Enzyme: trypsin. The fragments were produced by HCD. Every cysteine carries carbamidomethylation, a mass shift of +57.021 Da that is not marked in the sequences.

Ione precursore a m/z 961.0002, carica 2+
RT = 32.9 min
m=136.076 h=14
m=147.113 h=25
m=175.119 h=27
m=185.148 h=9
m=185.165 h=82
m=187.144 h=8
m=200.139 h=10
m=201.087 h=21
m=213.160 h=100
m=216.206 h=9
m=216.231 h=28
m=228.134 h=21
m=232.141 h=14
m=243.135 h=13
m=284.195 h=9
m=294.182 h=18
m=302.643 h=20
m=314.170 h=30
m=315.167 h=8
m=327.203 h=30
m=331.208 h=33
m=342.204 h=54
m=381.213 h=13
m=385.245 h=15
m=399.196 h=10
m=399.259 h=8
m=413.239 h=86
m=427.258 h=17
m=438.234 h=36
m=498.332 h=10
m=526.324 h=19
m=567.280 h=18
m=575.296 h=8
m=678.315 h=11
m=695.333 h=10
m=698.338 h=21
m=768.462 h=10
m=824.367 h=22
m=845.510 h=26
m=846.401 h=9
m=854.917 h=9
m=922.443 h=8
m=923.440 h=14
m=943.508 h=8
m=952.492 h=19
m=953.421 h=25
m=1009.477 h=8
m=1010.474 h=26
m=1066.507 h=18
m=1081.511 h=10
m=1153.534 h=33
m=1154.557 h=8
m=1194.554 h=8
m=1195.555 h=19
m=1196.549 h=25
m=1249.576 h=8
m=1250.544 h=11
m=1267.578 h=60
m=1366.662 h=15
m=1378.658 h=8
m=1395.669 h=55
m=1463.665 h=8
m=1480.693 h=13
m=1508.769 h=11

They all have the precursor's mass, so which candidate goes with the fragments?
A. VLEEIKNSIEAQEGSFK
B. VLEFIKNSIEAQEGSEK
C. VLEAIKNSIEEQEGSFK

C; VLEAIKNSIEEQEGSFK. How many b and y ions does each candidate match? 9 for A, 4 for B and 20 for C.

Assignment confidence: 99%
Assigned peaks: 147.113 y1 | 185.165 a2 | 201.087 EA internal | 213.160 b2 | 243.135 LE internal | 294.182 y2 | 314.170 LEA internal | 315.167 NSI internal | 342.204 b3 | 381.213 y3 | 385.245 a4 | 413.239 b4 | 427.258 LEAI internal | 438.234 y4 | 498.332 a5 | 526.324 b5 | 567.280 y5 | 678.315 y6-NH3 | 695.333 y6 | 698.338 y12^2 | 768.462 b7 | 824.367 y7 | 846.401 y15-NH3^2 | 854.917 y15^2 | 952.492 parent-NH3^2 | 953.421 y8 | 1066.507 y9 | 1153.534 y10 | 1249.576 y11-H2O | 1250.544 y11-NH3 | 1267.578 y11 | 1378.658 y12-NH3 | 1395.669 y12 | 1508.769 y13